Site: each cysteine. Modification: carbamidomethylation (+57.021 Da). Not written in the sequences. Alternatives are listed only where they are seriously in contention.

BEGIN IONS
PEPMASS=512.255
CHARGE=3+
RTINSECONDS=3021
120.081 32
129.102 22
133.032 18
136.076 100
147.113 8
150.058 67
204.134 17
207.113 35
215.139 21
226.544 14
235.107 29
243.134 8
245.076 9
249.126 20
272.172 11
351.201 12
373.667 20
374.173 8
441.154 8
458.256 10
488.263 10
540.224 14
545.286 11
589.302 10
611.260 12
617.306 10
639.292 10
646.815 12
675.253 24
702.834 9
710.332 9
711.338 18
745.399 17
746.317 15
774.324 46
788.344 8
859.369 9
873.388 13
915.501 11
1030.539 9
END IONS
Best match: IEDFDGIKEHFGK
How sure: 99%
Formula: C70H103N17O22; Matched intensity: 32%; From protein: Uncharacterized protein (CBS1_04960, A0ABX5QRW9); Protein positions: 229-241; Measured neutral mass: 1533.743 Da
Assigned peaks:
| m/z | ion |
|---|---|
| 120.081 | imm(F) |
| 129.102 | y1-H2O |
| 147.113 | y1 |
| 204.134 | y2 |
| 215.139 | a2 |
| 243.134 | b2 |
| 351.201 | y3 |
| 458.256 | y8++ |
| 488.263 | y4 |
| 589.302 | y10++ |
| 617.306 | y5 |
| 646.815 | y11++ |
| 702.834 | y12-NH3++ |
| 711.338 | y12++ |
| 745.399 | y6 |
| 915.501 | y8 |
| 1030.539 | y9 |

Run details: The sample originates from Fervidobacterium changbaicum. Experimental condition: strain: CBS-1; genome: CP026721. Digest: trypsin. Measured on Orbitrap Exploris 480.